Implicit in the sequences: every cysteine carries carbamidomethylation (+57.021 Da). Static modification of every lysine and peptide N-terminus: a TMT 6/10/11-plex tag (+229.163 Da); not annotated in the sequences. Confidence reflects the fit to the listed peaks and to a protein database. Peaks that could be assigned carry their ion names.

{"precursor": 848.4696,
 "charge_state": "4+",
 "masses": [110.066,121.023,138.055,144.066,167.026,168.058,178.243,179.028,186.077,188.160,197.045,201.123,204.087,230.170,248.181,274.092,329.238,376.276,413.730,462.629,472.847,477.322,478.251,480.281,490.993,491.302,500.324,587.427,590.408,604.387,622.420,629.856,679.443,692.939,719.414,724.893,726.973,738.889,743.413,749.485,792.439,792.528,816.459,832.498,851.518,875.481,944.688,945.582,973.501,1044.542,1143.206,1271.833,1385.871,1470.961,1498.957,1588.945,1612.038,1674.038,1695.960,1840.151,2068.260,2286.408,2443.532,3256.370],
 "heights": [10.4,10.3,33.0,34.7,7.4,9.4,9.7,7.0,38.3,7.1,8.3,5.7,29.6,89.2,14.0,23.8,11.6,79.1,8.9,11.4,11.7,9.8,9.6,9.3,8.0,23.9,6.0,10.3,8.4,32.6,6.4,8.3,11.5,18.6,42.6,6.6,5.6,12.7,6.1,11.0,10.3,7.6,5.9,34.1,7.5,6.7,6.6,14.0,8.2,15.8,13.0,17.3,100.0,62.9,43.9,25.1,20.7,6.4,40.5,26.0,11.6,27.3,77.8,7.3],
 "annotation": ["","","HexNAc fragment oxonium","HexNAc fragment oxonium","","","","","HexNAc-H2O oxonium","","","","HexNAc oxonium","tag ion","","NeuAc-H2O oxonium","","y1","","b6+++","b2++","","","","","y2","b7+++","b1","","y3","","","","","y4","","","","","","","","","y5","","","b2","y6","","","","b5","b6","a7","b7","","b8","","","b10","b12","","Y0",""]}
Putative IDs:
  KKPT(O-HexNAc1Hex1NeuAc2)ENIIIDLDK	90%
Modified residues: O-linked sugar of composition HexNAc1Hex1NeuAc2 on T4; Chemical formula: C136[13C]16H256N24[15N]4O56; Precursor mass error: +0.9 ppm; Intensity explained: 68%; Measured neutral mass: 3389.849 Da

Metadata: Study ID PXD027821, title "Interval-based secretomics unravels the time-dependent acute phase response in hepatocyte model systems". The sample was obtained from Homo sapiens. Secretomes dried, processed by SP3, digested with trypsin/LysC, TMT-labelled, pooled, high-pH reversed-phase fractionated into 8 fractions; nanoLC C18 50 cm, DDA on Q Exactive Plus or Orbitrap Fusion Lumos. Conditions of this sample: material: secretome (cell culture supernatant). Digestion: trypsin.